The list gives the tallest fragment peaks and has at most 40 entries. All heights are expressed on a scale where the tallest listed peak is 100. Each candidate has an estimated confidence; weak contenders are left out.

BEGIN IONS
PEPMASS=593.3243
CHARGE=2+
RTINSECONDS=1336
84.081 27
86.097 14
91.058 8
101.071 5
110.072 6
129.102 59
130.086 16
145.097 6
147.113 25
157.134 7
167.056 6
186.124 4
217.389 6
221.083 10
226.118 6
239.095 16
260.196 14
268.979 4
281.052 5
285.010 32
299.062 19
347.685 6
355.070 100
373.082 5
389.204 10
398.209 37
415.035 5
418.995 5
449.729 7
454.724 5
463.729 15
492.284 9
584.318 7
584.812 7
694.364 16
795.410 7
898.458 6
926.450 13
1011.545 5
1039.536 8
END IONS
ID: ALTRHDTMLK [0.90]
Modifications: none
Chemical formula: C50H88N16O15S
Precursor mass error: +0.4 ppm
Share of listed intensity explained: 56%
Cleavages seen: 4 of 9
Protein's organism: Mus musculus
Measured neutral mass: 1184.634 Da
Fragment matches:
84.081  imm. K-NH3
86.097  imm. L/I
110.072  imm. H
129.102  y1-H2O
130.086  y1-NH3
147.113  y1
157.134  a2
260.196  y2
347.685  b6^2
389.204  b7-H2O^2
398.209  b7^2
454.724  b8-H2O^2
463.729  b8^2
492.284  y4
584.318  precursor-H2O^2
584.812  precursor-NH3^2
694.364  b6
795.410  b7
898.458  a8
926.450  b8
1011.545  a9
1039.536  b9

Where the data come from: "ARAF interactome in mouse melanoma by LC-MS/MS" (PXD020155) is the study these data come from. Sample from Mus musculus. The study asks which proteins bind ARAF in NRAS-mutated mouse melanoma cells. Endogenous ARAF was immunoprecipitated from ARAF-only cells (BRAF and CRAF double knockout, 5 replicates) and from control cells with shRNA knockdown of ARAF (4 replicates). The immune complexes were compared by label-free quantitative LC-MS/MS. Experimental condition: strain: NRAS-mutated mouse melanoma cells; material: cultured melanoma cells; medium: HAM F-12 with 10% fetal bovine serum; extract: anti-ARAF immunoprecipitation, on-bead tryptic digest. The proteins underwent trypsin digestion. Note that the data were acquired on Q Exactive HF-X with HCD fragmentation.